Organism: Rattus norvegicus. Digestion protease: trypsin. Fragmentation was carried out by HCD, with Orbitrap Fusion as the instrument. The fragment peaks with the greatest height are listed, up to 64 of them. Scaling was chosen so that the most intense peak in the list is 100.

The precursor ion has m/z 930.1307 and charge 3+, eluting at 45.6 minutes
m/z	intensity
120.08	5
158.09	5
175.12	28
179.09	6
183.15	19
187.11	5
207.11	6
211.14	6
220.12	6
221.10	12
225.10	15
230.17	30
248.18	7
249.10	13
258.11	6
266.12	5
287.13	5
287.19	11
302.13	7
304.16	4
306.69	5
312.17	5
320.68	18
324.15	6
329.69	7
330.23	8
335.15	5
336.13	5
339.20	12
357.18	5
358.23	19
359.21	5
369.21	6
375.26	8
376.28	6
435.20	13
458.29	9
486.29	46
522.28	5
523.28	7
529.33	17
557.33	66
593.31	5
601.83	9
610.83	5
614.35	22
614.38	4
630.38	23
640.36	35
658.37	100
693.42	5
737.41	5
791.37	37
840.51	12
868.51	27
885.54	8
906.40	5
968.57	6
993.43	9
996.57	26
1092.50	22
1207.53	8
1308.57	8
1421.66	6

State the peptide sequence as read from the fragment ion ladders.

Precursor m/z 930.1307, charge 3+, neutral mass 2787.370 Da.

The y ladder begins at 19.018 (water plus a proton) and is read from the C-terminus:
y1 175.12: +156.10 = R
y2 304.16: +129.04 = E
y3 435.20: +131.04 = M
y? 791.37: +356.17 = a stretch that the mass alone does not identify
y? 906.40: +115.03 = D
y? 993.43: +87.03 = S
y? 1092.50: +99.07 = V
y? 1207.53: +115.03 = D
y? 1308.57: +101.04 = T
y? 1421.66: +113.09 = L/I
Subtract the last y ion from the whole peptide (MH+): 1366.72 = a stretch that the mass alone does not identify

b ladder, starting at 1.007 for a proton, read from the N-terminus:
b1 287.19: +286.18 = G with the terminal +229.16
b2 358.23: +71.04 = A
b3 486.29: +128.06 = Q
b4 557.33: +71.04 = A
b5 658.37: +101.04 = T
b7 868.51: +210.14 = a gap that may be L/I + P (this step gives no order)
b8 996.57: +128.06 = Q

From b 996.57, y 1421.66 and the neutral mass: 371.15 = a stretch that the mass alone does not identify

Combined: [TMT6plex]-GAQAT{210.14}Q{371.15}LTDVSD{356.17}MER. These steps give only the mass of each gap. I and L are not distinguished.

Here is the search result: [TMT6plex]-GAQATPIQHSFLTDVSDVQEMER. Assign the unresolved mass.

Gap 210.14 -> PI (210.137)
Gap 371.15 -> HSF (371.159)
Gap 356.17 -> VQE (356.170)
Peptide mass: 2787.370 Da (calculated).

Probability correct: 0.99
Assigned peaks: 120.08 F immonium, 158.09 y1-NH3+, 175.12 y1+, 183.15 internal PI-CO, 187.11 internal VS, 211.14 internal PI, 225.10 internal HS, 230.17 cleaved tag, 258.11 internal QE, 266.12 internal QH, 287.13 y2-NH3+, 287.19 b1+, 302.13 internal DVS, 304.16 y2+, 330.23 a2+, 339.20 internal PIQ, 357.18 internal VQE, 358.23 b2+, 435.20 y3+, 458.29 a3+, 486.29 b3+, 529.33 a4+, 557.33 b4+, 601.83 b10-H2O++, 610.83 b10++, 630.38 a5+, 640.36 b5-H2O+, 658.37 b5+, 737.41 b6-H2O+, 791.37 y6+, 840.51 a7+, 868.51 b7+, 906.40 y7+, 968.57 a8+, 993.43 y8+, 996.57 b8+, 1092.50 y9+, 1207.53 y10+, 1308.57 y11+, 1421.66 y12+